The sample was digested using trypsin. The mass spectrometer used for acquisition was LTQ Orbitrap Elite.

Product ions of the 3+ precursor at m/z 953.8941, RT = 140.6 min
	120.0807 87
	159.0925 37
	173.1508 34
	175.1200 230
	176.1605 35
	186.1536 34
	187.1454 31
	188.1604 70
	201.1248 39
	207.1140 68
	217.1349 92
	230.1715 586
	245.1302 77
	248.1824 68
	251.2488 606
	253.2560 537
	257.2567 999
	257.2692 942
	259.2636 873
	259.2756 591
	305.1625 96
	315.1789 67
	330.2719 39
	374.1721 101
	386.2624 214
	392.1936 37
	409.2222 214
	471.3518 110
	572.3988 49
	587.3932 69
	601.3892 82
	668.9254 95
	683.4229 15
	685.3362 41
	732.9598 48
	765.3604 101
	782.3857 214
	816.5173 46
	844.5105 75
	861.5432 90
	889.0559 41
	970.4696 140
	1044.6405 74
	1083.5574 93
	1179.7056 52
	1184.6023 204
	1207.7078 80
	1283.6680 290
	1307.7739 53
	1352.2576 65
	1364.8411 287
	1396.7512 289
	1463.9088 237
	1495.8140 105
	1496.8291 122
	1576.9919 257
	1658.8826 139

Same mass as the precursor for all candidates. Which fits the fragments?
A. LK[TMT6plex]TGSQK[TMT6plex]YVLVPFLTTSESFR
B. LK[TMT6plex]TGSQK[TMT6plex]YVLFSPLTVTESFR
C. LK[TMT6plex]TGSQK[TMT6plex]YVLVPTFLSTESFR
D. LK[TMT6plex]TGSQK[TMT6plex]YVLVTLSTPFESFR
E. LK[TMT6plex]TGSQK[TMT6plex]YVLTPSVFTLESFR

D. Series b and y, matched ions: 14 for A, 13 for B, 14 for C, 19 for D and 13 for E.

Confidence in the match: confident
Identified fragments:
- 120.08: imm. F
- 175.12: y1
- 230.17: cleaved tag
- 305.16: y2-NH3
- 374.17: int PFE
- 392.19: y3-NH3
- 409.22: y3
- 471.35: b2
- 572.40: b3
- 601.39: b7++
- 685.34: y5
- 765.36: y6-NH3
- 782.39: y6
- 816.52: a6
- 844.51: b6
- 889.06: b12++
- 970.47: y8
- 1083.56: y9
- 1184.60: y10
- 1283.67: y11
- 1364.84: b8
- 1396.75: y12
- 1463.91: b9
- 1495.81: y13
- 1496.83: y13 13C
- 1576.99: b10
- 1658.88: y14